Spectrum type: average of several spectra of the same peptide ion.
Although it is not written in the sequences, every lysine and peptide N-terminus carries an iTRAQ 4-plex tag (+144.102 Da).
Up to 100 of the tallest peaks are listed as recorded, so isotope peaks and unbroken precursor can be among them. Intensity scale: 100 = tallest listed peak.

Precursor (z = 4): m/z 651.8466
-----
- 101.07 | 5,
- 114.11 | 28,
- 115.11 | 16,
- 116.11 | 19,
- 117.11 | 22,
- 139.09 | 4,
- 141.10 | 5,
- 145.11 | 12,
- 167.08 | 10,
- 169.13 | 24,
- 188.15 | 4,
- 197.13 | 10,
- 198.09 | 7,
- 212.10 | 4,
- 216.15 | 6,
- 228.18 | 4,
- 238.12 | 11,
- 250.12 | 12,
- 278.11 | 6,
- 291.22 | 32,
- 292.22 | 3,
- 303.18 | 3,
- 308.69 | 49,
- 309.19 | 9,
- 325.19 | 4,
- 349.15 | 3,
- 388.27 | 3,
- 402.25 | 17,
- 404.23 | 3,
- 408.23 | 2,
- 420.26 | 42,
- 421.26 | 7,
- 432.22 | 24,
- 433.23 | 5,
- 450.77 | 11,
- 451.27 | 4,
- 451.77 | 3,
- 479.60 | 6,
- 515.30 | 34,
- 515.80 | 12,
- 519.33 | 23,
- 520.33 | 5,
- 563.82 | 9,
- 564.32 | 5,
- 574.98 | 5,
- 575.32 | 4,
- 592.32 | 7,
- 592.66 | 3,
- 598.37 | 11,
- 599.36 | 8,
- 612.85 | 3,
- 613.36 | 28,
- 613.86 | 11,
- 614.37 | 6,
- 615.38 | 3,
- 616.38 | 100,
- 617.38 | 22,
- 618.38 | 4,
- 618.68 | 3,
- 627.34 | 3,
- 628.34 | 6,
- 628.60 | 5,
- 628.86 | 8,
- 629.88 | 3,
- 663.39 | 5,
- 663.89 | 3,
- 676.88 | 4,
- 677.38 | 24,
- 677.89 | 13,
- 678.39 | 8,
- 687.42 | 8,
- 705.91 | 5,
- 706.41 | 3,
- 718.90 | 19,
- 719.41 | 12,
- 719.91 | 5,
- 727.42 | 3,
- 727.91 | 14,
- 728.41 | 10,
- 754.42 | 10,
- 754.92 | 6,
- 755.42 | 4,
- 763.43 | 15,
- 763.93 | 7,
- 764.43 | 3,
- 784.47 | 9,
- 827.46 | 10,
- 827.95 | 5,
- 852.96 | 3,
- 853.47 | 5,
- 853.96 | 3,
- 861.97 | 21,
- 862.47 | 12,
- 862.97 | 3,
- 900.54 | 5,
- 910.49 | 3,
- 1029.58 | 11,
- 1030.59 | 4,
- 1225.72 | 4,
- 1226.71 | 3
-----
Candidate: ASEPVKEPVQTAQS(+79.97)PAPVEK (0.98)
Modified residues: phosphorylation on S14 | Formula: C103[13C]9H187N27[15N]3O38P | Intensity explained: 84% | Bond coverage: 18 of 19 | Order not shown by the fragments: P4-V5
Peak identities: 101.07: Q immonium; 114.11: tag reporter; 115.11: tag reporter; 116.11: tag reporter; 117.11: tag reporter; 145.11: cleaved tag; 169.13: internal-PV-CO; 188.15: a1; 197.13: internal-PV; 216.15: b1; 291.22: y1; 292.22: y1 13C; 303.18: b2; 308.69: y4++; 309.19: y4++ 13C; 325.19: internal-PVQ; 402.25: y2-H2O; 404.23: a3; 420.26: y2; 421.26: y2 13C; 432.22: b3; 433.23: b3 13C; 450.77: b6++; 451.27: b6++ 13C; 451.77: b6++ 13C2; 515.30: b7++; 515.80: b7++ 13C; 519.33: y3; 520.33: y3 13C; 563.82: b8++; 564.32: b8++ 13C; 598.37: y4-H2O; 599.36: y4-H2O 13C; 613.36: b9++; 613.86: b9++ 13C; 616.38: y4; 617.38: y4 13C; 618.38: y4 13C2; 628.34: b5; 677.38: b10++; 677.89: b10++ 13C; 678.39: b10++ 13C2; 687.42: y5; 718.90: b11-H2O++; 719.41: b11-H2O++ 13C; 719.91: b11-H2O++ 13C2; 727.91: b11++; 728.41: b11++ 13C; 754.42: b12-H2O++; 754.92: b12-H2O++ 13C; 755.42: b12-H2O++ 13C2; 763.43: b12++; 763.93: b12++ 13C; 764.43: b12++ 13C2; 784.47: y6; 827.46: b13++; 827.95: b13++ 13C; 861.97: b14-H3PO4++; 862.47: b14-H3PO4++ 13C; 862.97: b14-H3PO4++ 13C2; 900.54: b6; 910.49: b15-H3PO4++; 1029.58: b7; 1030.59: b7 13C

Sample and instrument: Organism of origin: Mus musculus. Fragmentation = HCD.